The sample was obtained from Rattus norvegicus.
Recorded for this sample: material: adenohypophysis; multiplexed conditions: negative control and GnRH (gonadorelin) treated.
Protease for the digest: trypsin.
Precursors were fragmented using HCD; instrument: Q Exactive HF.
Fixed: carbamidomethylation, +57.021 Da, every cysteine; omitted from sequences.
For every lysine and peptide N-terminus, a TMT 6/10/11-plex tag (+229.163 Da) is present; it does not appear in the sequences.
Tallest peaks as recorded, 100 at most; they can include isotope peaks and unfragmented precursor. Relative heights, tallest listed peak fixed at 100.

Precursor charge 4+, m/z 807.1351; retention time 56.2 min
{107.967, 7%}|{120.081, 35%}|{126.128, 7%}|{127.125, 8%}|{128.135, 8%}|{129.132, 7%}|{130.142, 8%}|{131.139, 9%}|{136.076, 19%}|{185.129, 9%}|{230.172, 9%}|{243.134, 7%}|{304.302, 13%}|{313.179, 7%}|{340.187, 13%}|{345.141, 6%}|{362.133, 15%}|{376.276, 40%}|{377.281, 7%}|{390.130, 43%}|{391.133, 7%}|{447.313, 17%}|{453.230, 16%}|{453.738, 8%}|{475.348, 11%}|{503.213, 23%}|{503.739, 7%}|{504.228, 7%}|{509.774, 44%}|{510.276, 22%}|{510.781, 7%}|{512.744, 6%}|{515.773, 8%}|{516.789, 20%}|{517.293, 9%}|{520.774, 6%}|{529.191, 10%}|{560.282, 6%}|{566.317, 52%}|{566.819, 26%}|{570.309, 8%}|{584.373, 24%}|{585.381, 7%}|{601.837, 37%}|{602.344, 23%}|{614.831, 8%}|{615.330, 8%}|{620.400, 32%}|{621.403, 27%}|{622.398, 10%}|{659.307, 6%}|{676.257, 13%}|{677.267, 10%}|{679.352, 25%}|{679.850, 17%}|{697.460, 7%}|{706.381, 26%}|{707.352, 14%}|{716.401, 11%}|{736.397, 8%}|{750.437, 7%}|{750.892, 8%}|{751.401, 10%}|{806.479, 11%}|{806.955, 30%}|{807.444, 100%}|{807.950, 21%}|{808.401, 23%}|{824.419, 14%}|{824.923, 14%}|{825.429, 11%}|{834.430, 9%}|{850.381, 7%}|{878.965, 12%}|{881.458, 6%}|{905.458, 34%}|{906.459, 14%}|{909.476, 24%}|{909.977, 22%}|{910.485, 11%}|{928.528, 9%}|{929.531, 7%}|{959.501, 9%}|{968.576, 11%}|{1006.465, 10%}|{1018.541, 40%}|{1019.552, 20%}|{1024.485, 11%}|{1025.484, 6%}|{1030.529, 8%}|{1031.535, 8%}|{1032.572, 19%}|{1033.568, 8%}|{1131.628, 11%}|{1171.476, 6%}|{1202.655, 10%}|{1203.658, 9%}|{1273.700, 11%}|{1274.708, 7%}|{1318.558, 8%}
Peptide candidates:
#1 YDQATDTILTVTENIFSSM(+15.99)GDAGEM(+15.99)VR | good
Precursor mass error: +1.8 ppm
Matched intensity: 11%
Cleavages seen: 5 of 26
Precursor neutral mass: 3224.511 Da
Residues the ladder does not order: Y1-A4, T5-T7, I8-I15, S17-M19, G20-R27
Marked peaks: 120.081 F immonium; 126.128 reporter ion; 127.125 reporter ion; 128.135 reporter ion; 129.132 reporter ion; 130.142 reporter ion; 131.139 reporter ion; 136.076 Y immonium; 230.172 tag ion; 707.352 b4; 850.381 y8; 1006.465 b7-H2O; 1024.485 b7; 1025.484 b7 M+1; 1171.476 y11; 1318.558 y12